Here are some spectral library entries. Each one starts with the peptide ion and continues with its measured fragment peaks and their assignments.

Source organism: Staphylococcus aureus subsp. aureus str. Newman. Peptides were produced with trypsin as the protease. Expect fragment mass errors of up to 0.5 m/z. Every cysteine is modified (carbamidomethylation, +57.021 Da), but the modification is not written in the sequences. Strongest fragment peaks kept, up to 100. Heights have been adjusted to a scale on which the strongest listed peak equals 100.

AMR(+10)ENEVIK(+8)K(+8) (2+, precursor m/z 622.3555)
205.24   1
250.21   4
255.18   1
262.19   1
273.20   6 <y2-H2O>
290.33   1
291.19   10 <y2>
337.28   2
369.19   2
386.42   1
398.15   2
403.36   1
404.40   3 <y3>
406.71   4
420.85   3
428.11   2
468.24   2
498.35   3 <b4>
502.51   3
503.40   7 <y4>
525.50   3
534.34   7
553.73   8
554.46   44
569.95   5
578.49   4
589.63   4
604.44   35
605.48   3
613.21   43 <p-H2O 2+>
614.02   12
706.52   1
714.34   1
723.41   2
724.44   1
740.19   2
741.36   27 <b6>
742.42   7 <b6 iso1>
746.55   4 <y6>
768.46   1
796.73   1
812.46   3 <a7>
813.51   1
822.54   2
839.62   5
840.42   44 <b7>
841.50   12 <b7 iso1>
875.62   3 <y7>
925.59   14 <a8>
926.62   4
935.58   2 <b8-H2O>
952.73   10
953.55   100 <b8>
954.52   38 <b8 iso1>
955.30   2
971.40   2
1049.77   1
1088.63   7
1089.67   43 <b9>
1090.63   15 <b9 iso1>
1107.57   2
Est. probability: 99%